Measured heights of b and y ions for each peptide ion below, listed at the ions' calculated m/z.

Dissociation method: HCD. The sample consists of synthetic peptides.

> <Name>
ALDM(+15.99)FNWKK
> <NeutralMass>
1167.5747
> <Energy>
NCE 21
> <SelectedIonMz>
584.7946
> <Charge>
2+
Mass,abundance,Annotation
147.113,32.0,y1
185.128,33.0,b2
275.208,13.0,y2
300.155,20.0,b3
435.221,40.0,y6^2+
447.191,10.0,b4
461.287,5.0,y3
492.734,100.0,y7^2+
549.276,33.0,y8^2+
575.330,5.0,y4
594.259,5.0,b5
708.302,4.0,b6
722.398,26.0,y5
869.434,28.0,y6
894.381,21.0,b7
984.461,61.0,y7
1022.476,20.0,b8
//

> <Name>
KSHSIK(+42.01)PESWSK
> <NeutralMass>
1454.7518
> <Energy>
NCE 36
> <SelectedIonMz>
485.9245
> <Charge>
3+
Mass,abundance,Annotation
147.113,20.0,y1
216.134,11.0,b2
220.616,2.0,b4^2+
234.145,31.0,y2
353.193,10.0,b3
362.211,13.0,b6^2+
367.179,17.0,y6^2+
410.737,2.0,b7^2+
420.224,19.0,y3
440.225,15.0,b4
452.232,3.0,y7^2+
507.256,45.0,y4
553.309,31.0,b5
636.299,20.0,y5
723.415,9.0,b6
733.352,100.0,y6
903.457,5.0,y7
//

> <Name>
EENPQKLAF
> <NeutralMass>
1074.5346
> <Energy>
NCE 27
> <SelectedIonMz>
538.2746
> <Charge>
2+
Mass,abundance,Annotation
166.086,100.0,y1
237.123,44.0,y2
259.092,31.0,b2
350.207,3.0,y3
352.211,49.0,y6^2+
363.674,4.0,b6^2+
373.135,15.0,b3
409.232,15.0,y7^2+
420.217,9.0,b7^2+
455.735,5.0,b8^2+
478.302,19.0,y4
598.247,5.0,b5
606.361,7.0,y5
703.414,84.0,y6
726.342,12.0,b6
817.457,29.0,y7
839.426,27.0,b7
910.463,38.0,b8
//

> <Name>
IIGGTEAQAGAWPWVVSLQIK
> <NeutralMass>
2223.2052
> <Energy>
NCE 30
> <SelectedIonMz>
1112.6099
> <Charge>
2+
Mass,abundance,Annotation
147.113,4.0,y1
227.175,7.0,b2
260.197,7.0,y2
284.197,1.0,b3
388.255,11.0,y3
442.266,4.0,b5
501.340,12.0,y4
571.309,7.0,b6
588.372,50.0,y5
642.346,6.0,b7
687.440,34.0,y6
770.404,10.0,b8
786.508,15.0,y7
841.441,11.0,b9
898.463,4.0,b10
969.500,8.0,b11
972.588,7.0,y8
1069.641,100.0,y9
1155.579,8.0,b12
1255.720,36.0,y10
1326.757,9.0,y11
1383.778,39.0,y12
1454.815,22.0,y13
1582.874,7.0,y14
1653.911,7.0,y15
//